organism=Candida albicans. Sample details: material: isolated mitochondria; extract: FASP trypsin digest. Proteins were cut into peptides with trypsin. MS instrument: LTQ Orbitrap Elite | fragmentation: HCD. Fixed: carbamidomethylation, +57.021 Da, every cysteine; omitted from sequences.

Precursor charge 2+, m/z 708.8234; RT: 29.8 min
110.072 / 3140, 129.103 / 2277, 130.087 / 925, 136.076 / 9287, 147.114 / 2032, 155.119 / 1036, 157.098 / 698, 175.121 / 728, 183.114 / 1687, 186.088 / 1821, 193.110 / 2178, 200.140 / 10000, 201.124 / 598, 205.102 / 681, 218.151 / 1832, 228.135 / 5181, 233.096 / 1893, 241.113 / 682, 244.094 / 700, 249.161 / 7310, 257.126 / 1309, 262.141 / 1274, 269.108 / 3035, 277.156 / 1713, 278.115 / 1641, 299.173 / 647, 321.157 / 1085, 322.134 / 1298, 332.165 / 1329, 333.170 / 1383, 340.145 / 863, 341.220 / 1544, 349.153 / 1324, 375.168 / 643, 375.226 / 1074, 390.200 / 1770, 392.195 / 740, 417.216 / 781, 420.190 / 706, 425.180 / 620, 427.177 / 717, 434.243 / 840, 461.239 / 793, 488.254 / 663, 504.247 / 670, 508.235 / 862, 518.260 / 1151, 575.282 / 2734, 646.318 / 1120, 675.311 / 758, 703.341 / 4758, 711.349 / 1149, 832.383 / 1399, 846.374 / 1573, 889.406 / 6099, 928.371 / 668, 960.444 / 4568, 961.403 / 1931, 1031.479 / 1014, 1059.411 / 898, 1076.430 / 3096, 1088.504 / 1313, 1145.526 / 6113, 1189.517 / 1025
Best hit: NLIDN[+0.9840]GNGNNNEK (confidence 95%)
PTMs: deamidation on N5
Chemical formula: C55H89N19O25
Monoisotopic mass: 1415.6277 Da
Error: +3.2 ppm
Matched intensity: 27%
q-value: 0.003
Protein match: Small ribosomal subunit protein mS23 (RSM25, Q5AQ57)
Organism: Candida albicans
Precursor neutral mass: 1415.632 Da
Stretches of unproven order: N1-L2, G6-N7, G8-N9, N11-E12
Peak identities:
110.072 / 3140 = ?, 129.103 / 2277 = y1-H2O, 130.087 / 925 = y1-NH3, 136.076 / 9287 = ?, 147.114 / 2032 = y1, 155.119 / 1036 = ?, 157.098 / 698 = ?, 175.121 / 728 = ?, 183.114 / 1687 = ?, 186.088 / 1821 = ?, 193.110 / 2178 = ?, 200.140 / 10000 = a2, 201.124 / 598 = ?, 205.102 / 681 = ?, 218.151 / 1832 = ?, 228.135 / 5181 = b2, 233.096 / 1893 = ?, 241.113 / 682 = ?, 244.094 / 700 = ?, 249.161 / 7310 = ?, 257.126 / 1309 = ?, 262.141 / 1274 = ?, 269.108 / 3035 = ?, 277.156 / 1713 = ?, 278.115 / 1641 = ?, 299.173 / 647 = ?, 321.157 / 1085 = ?, 322.134 / 1298 = ?, 332.165 / 1329 = ?, 333.170 / 1383 = ?, 340.145 / 863 = ?, 341.220 / 1544 = b3, 349.153 / 1324 = ?, 375.168 / 643 = ?, 375.226 / 1074 = ?, 390.200 / 1770 = y3, 392.195 / 740 = ?, 417.216 / 781 = ?, 420.190 / 706 = ?, 425.180 / 620 = ?, 427.177 / 717 = ?, 434.243 / 840 = ?, 461.239 / 793 = ?, 488.254 / 663 = ?, 504.247 / 670 = y4, 508.235 / 862 = ?, 518.260 / 1151 = ?, 575.282 / 2734 = ?, 646.318 / 1120 = ?, 675.311 / 758 = y6, 703.341 / 4758 = ?, 711.349 / 1149 = ?, 832.383 / 1399 = ?, 846.374 / 1573 = y8, 889.406 / 6099 = ?, 928.371 / 668 = ?, 960.444 / 4568 = ?, 961.403 / 1931 = y9, 1031.479 / 1014 = ?, 1059.411 / 898 = y10-NH3, 1076.430 / 3096 = y10, 1088.504 / 1313 = ?, 1145.526 / 6113 = ?, 1189.517 / 1025 = y11